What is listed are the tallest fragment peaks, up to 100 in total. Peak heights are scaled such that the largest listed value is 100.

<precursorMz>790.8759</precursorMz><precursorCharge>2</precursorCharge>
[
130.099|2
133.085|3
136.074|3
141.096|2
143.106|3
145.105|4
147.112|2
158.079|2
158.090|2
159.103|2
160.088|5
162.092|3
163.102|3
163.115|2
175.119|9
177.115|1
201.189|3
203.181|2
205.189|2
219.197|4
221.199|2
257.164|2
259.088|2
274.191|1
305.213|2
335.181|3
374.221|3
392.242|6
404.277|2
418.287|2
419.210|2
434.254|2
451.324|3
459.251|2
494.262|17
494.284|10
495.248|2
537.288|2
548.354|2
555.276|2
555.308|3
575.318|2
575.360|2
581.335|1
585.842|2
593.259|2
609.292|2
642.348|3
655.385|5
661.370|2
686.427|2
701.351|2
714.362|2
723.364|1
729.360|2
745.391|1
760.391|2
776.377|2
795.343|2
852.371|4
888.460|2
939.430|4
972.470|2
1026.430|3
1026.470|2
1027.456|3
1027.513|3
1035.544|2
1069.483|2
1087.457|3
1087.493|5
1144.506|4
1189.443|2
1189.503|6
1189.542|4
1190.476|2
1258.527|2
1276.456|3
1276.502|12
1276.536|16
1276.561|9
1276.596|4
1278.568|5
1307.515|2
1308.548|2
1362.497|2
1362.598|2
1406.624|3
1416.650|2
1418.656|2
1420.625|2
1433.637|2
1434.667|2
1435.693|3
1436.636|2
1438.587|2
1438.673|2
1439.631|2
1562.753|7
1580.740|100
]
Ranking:
- [iTRAQ8plex]-SYSSGGEDGYVR	very strong
Modified residues: an iTRAQ 8-plex tag on the N-terminus
Formula: C60[13C]7H101N18[15N]O25
Monoisotopic mass: 1579.7421 Da
Species: Felis catus
Measured neutral mass: 1579.737 Da
Order not shown by the fragments: G5-E7
Explained peaks:
136.074 → imm(Y)
158.090 → y(1)-NH3
175.119 → y(1)
257.164 → y(2)-NH3
274.191 → y(2)
305.213 → tag ion
392.242 → b(1)
494.262 → y(4)
537.288 → b(2)-H2O
555.308 → b(2)
609.292 → y(5)
642.348 → b(3)
729.360 → b(4)
852.371 → y(8)
939.430 → y(9)
972.470 → b(7)
1026.430 → y(10)
1069.483 → b(8)-H2O
1087.493 → b(8)
1144.506 → b(9)
1189.503 → y(11)
1406.624 → b(11)
1580.740 → p

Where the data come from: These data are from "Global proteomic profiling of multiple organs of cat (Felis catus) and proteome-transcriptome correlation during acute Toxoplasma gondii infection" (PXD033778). organism=Felis catus. Digestion enzyme: trypsin. Instrument: TripleTOF 5600.